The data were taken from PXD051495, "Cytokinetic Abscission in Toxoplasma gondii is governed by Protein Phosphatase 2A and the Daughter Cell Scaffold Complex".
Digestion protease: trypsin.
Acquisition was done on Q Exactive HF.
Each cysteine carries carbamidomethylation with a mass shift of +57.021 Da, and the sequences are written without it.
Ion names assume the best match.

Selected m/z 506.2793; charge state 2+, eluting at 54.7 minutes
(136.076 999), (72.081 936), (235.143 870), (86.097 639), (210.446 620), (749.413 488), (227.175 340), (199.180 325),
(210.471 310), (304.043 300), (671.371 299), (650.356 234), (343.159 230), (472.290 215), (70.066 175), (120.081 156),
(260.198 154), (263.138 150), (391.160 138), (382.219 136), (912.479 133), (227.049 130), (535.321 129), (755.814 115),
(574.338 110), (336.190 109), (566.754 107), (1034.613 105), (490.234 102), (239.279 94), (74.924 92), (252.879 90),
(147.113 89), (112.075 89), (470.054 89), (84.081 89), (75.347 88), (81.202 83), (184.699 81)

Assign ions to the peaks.
72.08 -> imm. V, 84.08 -> imm. K-NH3, 86.10 -> imm. L/I, 120.08 -> imm. F, 136.08 -> imm. Y, 147.11 -> y(1), 235.14 -> a(2), 260.20 -> y(2), 263.14 -> b(2), 343.16 -> int VDQ, 391.16 -> int DQF, 535.32 -> y(4), 650.36 -> y(5), 749.41 -> y(6), 912.48 -> y(7)

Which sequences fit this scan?
VYVDQFLK [99%]